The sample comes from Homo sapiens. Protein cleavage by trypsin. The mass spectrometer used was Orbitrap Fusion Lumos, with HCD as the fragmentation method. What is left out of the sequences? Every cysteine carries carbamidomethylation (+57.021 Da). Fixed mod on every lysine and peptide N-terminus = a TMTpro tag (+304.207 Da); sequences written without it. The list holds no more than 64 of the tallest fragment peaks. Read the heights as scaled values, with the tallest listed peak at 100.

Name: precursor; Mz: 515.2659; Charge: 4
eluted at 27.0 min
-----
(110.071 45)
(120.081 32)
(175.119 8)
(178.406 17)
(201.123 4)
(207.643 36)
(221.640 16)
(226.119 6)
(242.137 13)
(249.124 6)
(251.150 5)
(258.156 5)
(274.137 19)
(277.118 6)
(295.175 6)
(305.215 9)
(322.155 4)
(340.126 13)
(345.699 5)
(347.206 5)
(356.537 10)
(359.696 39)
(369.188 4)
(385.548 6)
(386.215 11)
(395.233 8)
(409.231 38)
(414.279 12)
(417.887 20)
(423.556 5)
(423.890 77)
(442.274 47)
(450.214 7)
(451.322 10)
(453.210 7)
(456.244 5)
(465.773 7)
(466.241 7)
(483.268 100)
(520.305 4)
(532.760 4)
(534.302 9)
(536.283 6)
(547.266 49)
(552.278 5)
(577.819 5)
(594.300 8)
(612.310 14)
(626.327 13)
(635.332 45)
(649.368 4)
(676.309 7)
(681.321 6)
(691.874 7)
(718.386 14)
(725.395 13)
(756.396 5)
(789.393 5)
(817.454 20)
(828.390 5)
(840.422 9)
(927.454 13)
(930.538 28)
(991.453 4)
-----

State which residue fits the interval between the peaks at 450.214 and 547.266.
The two peaks differ by 97.052; this matches proline (P), residue mass 97.053.

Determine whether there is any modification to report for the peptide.
Yes, list oxidation on M13.

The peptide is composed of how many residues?
Residues: 14.

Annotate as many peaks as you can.
* 175.119 = y1 +R
* 322.155 = y2 +M(ox)
* 450.214 = y3 +Q
* 547.266 = y4 +P
* 274.137 = y4++
* 676.309 = y5 +E
* 789.393 = y6 +L
* 991.453 = y8 +SD
* 442.274 = b1 +H
* 221.640 = b1++
* 295.175 = b2++ +F
* 718.386 = b3 +E
* 359.696 = b3++
* 817.454 = b4 +V
* 409.231 = b4++
* 930.538 = b5 +L
* 465.773 = b5++
* 534.302 = b6++ +H
* 356.537 = b6+++
* 577.819 = b7++ +S
* 385.548 = b7+++
* 635.332 = b8++ +D
* 423.890 = b8+++
* 691.874 = b9++ +L
* 756.396 = b10++ +E
* 258.156 = y2-CH4SO
* 386.215 = y3-CH4SO
* 483.268 = y4-CH4SO
* 242.137 = y4-CH4SO++
* 612.310 = y5-CH4SO
* 725.395 = y6-CH4SO
* 840.422 = y7-CH4SO
* 927.454 = y8-CH4SO
* 626.327 = b8-H2O++
* 414.279 = a1
* 226.119 = int. PQ
* 249.124 = int. FE-CO
* 251.150 = int. LH
* 277.118 = int. FE
* 340.126 = int. HSD
* 453.210 = int. LHSD
* 110.071 = Imm-H
* 120.081 = Imm-F
* 305.215 = tag ion

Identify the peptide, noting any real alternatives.
HFEVLHSDLEPQM(ox)R
ID confidence: almost certain, 99%

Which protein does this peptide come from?
G1/S-specific cyclin-E2 (CCNE2, O96020), residues 129 to 142.